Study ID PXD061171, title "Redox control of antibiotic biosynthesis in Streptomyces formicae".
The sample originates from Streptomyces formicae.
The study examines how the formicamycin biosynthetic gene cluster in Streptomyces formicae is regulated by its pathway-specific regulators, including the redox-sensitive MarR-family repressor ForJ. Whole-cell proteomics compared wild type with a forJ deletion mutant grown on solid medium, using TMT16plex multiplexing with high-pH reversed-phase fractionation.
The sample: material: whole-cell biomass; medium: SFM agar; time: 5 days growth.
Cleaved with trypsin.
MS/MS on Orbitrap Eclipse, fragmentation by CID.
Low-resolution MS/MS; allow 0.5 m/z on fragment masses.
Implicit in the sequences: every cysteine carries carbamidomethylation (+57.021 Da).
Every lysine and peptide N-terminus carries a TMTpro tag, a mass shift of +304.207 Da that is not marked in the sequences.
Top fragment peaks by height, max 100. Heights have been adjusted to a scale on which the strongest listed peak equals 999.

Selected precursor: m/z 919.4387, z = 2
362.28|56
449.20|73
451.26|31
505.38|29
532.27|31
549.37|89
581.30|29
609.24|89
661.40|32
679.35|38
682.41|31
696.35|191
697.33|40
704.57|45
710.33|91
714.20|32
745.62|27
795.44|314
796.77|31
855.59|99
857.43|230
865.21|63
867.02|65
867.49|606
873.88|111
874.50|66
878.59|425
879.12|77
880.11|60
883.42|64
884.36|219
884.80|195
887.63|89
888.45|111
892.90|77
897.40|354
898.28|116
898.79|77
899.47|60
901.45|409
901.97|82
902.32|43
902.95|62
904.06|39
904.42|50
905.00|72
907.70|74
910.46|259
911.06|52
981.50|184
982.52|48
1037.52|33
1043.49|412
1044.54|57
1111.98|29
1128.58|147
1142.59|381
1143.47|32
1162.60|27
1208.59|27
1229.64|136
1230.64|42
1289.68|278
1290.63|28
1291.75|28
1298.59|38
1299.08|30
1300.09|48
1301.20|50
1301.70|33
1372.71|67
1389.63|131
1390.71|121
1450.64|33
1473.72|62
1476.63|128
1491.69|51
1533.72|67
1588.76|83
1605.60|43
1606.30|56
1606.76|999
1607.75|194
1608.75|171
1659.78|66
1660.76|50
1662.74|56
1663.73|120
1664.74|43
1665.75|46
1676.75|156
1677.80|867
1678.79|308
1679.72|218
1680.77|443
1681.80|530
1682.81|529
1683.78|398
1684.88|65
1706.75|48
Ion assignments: y5 (549.37); y6 (696.35); y7 (795.44); y9 (981.50); y10 (1128.58); y11 (1229.64); y12 (1389.63); y13 (1476.63); b1 (362.28); b2 (449.20); b3 (609.24); b4 (710.33); b5 (857.43); b7 (1043.49); b8 (1142.59); b9 (1289.68); b10 (1390.71); b11 (1491.69); b12 (1606.76); b13 (1663.73); y5-NH3 (532.27); y6-NH3 (679.35); b11-H2O (1473.72); b12-H2O (1588.76); a3 (581.30); a4 (682.41); precursor-H2O++ (910.46); y6 isotope (697.33); y9 isotope (982.52); b7 isotope (1044.54); b8 isotope (1143.47); y11 isotope (1230.64); b9 isotope (1290.63); b12 isotope (1607.75); b13 isotope (1664.74)
Putative peptide: GSCTFGEVFTTDGR - 0.99
Elemental formula: C72[13C]7H121N19[15N]2O27S; Precursor mass error: -0.5 ppm; Backbone bonds with an ion: 12 of 13; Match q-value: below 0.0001; Source protein: Putative permease binding-protein component (KY5_3075, A0A291Q9E2); Organism: Streptomyces formicae; Neutral mass: 1836.863 Da; Order not fixed by the main ion series: G6-E7